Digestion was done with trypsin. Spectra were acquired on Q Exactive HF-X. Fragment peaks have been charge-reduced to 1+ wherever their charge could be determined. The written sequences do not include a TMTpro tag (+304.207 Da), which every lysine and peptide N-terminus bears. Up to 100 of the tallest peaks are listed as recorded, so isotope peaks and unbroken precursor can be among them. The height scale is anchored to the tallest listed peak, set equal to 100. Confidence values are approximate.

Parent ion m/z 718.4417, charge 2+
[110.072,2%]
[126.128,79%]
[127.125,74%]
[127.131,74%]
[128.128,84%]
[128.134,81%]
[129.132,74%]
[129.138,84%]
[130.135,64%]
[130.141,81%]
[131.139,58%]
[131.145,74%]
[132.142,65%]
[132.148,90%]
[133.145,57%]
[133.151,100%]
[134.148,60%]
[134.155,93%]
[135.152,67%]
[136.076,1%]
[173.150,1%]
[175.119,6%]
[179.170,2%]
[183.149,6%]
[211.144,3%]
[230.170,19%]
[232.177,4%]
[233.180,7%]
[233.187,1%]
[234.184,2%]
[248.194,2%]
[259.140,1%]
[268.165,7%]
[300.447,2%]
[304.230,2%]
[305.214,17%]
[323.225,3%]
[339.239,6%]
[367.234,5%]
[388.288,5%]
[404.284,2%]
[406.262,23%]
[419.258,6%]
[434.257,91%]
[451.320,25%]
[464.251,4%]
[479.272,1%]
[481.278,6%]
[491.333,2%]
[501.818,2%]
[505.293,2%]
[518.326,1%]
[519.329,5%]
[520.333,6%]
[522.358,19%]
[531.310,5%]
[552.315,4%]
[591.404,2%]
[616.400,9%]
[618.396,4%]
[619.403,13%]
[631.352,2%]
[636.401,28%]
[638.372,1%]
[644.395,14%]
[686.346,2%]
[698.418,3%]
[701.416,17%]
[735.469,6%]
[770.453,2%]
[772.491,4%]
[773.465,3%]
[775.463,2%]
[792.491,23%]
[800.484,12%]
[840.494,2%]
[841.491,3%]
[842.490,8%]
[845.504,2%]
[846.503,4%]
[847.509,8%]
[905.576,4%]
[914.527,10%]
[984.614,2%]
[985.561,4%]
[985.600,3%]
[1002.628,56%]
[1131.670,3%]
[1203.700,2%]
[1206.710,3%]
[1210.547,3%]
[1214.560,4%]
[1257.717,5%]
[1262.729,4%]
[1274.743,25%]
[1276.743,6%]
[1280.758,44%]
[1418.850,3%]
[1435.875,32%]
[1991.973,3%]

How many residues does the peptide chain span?
8 residues long.

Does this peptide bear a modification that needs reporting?
No.

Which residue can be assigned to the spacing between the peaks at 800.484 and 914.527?
The step is 114.043; asparagine (N) has residue mass 114.043 and matches it.

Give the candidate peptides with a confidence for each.
* EPLGVNAK, probability 0.99

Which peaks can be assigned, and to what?
451.320 y1, 522.358 y2, 636.401 y3, 735.469 y4, 792.491 y5, 905.576 y6, 1002.628 y7, 501.818 y7 2+, 434.257 b1, 531.310 b2, 644.395 b3, 701.416 b4, 800.484 b5, 914.527 b6, 985.561 b7, 775.463 y5-NH3, 985.600 y7-NH3, 406.262 a1, 616.400 a3, 772.491 a5, 1435.875 precursor, 183.149 int PL-CO, 211.144 int PL, 268.165 int PLG, 367.234 int PLGV, 481.278 int PLGVN, 552.315 int PLGVNA, 305.214 whole tag, 126.128 tag reporter, 127.125 tag reporter, 127.131 tag reporter, 128.128 tag reporter, 128.134 tag reporter, 129.132 tag reporter, 129.138 tag reporter, 130.135 tag reporter, 130.141 tag reporter, 131.139 tag reporter, 131.145 tag reporter, 132.142 tag reporter, 132.148 tag reporter, 133.145 tag reporter, 133.151 tag reporter, 134.148 tag reporter, 134.155 tag reporter, 135.152 tag reporter